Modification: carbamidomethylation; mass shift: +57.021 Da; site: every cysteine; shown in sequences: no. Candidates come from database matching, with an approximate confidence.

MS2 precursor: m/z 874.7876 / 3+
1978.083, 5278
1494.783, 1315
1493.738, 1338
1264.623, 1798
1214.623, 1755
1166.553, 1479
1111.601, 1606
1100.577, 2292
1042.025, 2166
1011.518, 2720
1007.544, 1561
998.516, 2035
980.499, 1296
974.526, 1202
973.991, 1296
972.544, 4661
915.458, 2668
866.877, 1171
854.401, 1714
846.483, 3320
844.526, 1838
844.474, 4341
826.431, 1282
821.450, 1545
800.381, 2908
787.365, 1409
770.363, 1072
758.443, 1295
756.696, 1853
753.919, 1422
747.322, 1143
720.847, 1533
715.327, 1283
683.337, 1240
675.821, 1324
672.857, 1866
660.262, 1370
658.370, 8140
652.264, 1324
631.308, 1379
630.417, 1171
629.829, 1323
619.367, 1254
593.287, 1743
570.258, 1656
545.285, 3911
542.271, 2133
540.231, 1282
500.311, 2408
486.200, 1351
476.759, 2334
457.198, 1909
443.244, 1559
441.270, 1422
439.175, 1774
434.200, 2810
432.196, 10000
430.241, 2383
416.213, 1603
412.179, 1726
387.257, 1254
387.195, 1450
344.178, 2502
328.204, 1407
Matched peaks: 432.196 y(3); 545.285 y(4); 658.370 y(5); 844.474 y(7); 972.544 y(9); 1100.577 y(10); 441.270 b(4); 998.516 b(9); 1111.601 b(10); 1493.738 y(13)-H2O; 980.499 b(9)-H2O
What it could be:
1) LVVETPEETLFTYQGASVILPCR (0.90)
Chemical formula: C118H188N28O37S | Backbone bonds with an ion: 9 of 22 | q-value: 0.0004 | From protein: Hyaluronan and proteoglycan link protein 3 (HAPLN3, Q96S86) | Protein positions: 49-71 | Taxon: Homo sapiens

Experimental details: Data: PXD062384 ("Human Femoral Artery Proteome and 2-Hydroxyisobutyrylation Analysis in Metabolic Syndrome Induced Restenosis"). organism=Homo sapiens. The protein sample was treated with trypsin for digestion. The experiment used timsTOF Pro as its mass spectrometer. The software merged each recognised isotope cluster into one peak at charge 1.